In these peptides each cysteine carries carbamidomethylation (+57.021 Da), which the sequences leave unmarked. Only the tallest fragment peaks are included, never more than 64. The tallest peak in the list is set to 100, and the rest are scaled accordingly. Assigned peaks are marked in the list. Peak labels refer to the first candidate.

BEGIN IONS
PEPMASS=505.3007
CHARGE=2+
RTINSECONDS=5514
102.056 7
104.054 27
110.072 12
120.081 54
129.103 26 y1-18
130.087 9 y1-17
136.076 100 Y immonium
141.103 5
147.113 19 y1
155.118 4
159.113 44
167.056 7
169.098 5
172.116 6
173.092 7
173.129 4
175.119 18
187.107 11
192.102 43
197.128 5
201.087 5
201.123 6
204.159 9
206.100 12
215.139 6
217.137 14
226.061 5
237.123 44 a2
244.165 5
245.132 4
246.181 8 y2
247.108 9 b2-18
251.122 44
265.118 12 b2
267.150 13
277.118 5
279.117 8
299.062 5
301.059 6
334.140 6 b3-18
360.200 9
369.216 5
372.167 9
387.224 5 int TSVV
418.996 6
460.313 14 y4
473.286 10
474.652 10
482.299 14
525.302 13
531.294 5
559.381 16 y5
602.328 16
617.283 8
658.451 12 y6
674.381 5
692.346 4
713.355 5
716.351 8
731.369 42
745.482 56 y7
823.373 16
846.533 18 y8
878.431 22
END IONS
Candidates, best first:
#1 YTSVVTLVK, probability 0.99
Modified residues: none; Calculated mass: 1008.5855 Da; Precursor error: +1.3 ppm; Cleavages seen: 7 of 8; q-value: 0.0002; Protein match: Coenzyme Q-binding protein COQ10 homolog B, mitochondrial (COQ10B, Q9H8M1); Position in protein: 136-144; Protein's organism: Homo sapiens; Neutral mass: 1008.587 Da; Order taken from the database: T6-L7

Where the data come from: Organism of origin: Homo sapiens. Experimental condition: run type: pooled QC; method: Q Exactive HF-X, label-free data-dependent acquisition, unfractionated. Protease for the digest: trypsin. Fragmentation technique: HCD.